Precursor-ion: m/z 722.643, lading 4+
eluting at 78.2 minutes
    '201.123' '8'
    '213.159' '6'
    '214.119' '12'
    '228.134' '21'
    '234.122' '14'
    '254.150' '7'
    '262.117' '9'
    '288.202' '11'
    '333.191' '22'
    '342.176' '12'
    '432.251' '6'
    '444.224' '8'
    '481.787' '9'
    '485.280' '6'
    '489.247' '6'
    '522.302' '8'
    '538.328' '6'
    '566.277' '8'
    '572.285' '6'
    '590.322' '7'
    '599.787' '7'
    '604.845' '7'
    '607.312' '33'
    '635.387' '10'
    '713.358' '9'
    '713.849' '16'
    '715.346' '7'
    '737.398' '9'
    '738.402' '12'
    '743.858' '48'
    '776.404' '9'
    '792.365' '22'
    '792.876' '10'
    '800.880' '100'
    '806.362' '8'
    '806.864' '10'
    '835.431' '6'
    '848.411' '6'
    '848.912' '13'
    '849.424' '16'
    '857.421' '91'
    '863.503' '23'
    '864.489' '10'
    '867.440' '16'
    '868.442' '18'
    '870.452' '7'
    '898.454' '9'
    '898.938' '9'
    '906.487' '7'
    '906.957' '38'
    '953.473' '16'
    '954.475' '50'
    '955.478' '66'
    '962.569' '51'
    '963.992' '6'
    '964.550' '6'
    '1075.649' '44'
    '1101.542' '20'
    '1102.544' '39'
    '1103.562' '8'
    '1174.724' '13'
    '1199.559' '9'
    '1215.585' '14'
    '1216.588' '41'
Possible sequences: {"ISAIHILDVLVLNGTDVREQHFNQR": "highly likely, 90%"}
Calculated mass: 2886.5464 Da
Bond coverage: 11 of 24
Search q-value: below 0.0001
Protein's organism: Homo sapiens
Ion assignments: 201.123 b2, 213.159 int. VL, 228.134 int. LN, 234.122 int. FN-CO, 254.150 b3-H2O, 262.117 int. FN, 432.251 b8++, 481.787 b9++, 522.302 b5, 538.328 b10++, 607.312 y9++, 635.387 b6, 715.346 y11++, 743.858 y12++, 792.365 y13-NH3++, 800.880 y13++, 848.411 y14-H2O++, 848.912 y14-NH3++, 857.421 y14++, 863.503 b8, 906.957 y15++, 962.569 b9, 1075.649 b10, 1174.724 b11

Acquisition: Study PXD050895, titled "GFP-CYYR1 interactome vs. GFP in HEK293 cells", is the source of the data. The sample is from Homo sapiens. Experimental condition: strain: HEK293; material: cell lysate; extract: GFP-Trap affinity pull-down. Enzyme: trypsin. Mass spectrometer Q Exactive HF-X, fragmentation HCD.